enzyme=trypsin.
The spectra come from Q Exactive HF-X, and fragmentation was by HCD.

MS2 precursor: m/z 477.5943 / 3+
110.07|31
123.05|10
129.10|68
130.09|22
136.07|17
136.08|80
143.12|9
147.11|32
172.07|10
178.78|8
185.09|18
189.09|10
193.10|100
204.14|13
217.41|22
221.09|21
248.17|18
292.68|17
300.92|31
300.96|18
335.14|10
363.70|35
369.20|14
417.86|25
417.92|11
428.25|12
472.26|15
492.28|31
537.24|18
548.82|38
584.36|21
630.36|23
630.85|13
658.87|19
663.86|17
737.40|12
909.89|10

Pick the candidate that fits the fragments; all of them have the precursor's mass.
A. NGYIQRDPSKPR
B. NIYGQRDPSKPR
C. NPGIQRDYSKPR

Choose A, NGYIQRDPSKPR. Matched b and y ion counts: 9 for A, 5 for B and 1 for C.

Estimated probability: 99%
Ions assigned: imm Y (136.08); b2 (172.07); y5^2 (292.68); b3 (335.14); y7^2 (428.25); y8^2 (492.28); y9^2 (548.82); y5 (584.36); y10^2 (630.36); y11^2 (658.87)